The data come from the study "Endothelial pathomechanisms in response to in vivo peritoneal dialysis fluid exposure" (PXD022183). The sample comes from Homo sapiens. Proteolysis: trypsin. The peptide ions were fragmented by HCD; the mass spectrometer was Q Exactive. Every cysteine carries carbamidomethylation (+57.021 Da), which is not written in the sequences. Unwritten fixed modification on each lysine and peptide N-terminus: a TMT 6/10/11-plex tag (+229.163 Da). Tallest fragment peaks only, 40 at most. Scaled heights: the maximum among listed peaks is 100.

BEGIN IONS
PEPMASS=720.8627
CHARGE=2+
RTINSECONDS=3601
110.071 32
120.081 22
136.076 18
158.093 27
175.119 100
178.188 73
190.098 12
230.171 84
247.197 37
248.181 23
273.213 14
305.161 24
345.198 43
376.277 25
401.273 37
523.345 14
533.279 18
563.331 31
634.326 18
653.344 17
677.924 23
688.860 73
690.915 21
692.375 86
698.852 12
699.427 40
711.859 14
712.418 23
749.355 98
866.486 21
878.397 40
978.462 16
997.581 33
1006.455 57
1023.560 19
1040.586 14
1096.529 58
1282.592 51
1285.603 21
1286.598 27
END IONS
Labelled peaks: 175.119 is y1; 563.331 is y4; 692.375 is y5; 1096.529 is y9; 345.198 is b1; 533.279 is b3; 634.326 is b4; 749.355 is b5; 878.397 is b6; 1006.455 is b7; 158.093 is y1-NH3; 305.161 is y2-NH3; 978.462 is a7; 711.859 is precursor-H2O++; 120.081 is Imm-F; 230.171 is intact tag
Ranking:
1. DSTTDEQLFR | 99%
Mods: only the fixed ones; Elemental formula: C58[13C]4H98N15[15N]O23; Calculated monoisotopic mass: 1439.7095 Da; Error: +0.9 ppm; Explained intensity: 52%; Cleavages seen: 7 of 9; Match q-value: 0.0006; Protein: Geranylgeranyl transferase type-2 subunit alpha (RABGGTA, Q92696); Species: Homo sapiens; Measured neutral mass: 1439.711 Da